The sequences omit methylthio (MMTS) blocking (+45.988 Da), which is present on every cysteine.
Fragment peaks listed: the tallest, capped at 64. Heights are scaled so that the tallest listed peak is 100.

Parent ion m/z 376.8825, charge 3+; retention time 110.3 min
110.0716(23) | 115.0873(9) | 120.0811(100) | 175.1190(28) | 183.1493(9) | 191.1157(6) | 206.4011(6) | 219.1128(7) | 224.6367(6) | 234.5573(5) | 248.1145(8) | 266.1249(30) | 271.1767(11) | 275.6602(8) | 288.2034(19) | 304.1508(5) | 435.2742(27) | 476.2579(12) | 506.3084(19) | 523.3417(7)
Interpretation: GAHPLFAFLR
P(correct): 0.99
Close rivals: none found
Elemental formula: C55H81N15O11 | Monoisotopic mass: 1127.6240 Da | Backbone bonds with an ion: 6 of 9 | Observed mass: 1127.626 Da
Fragment ions:
imm. H: 110.0716
imm. F: 120.0811
y1: 175.1190
internal FA: 219.1128
b3-H2O: 248.1145
b3: 266.1249
y2-NH3: 271.1767
y2: 288.2034
y3: 435.2742
b5: 476.2579
y4: 506.3084

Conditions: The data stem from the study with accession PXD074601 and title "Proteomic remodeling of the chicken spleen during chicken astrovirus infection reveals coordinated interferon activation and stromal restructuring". Taxon: Gallus gallus. Spleen homogenized in SDS buffer, FASP digestion with trypsin/LysC after TCEP reduction and MMTS alkylation; nanoAcquity UPLC RP-18 160 min gradient, Q Exactive, data-dependent top-12 MS/MS, label-free quantification. Digestion: trypsin. These spectra were measured on Q Exactive.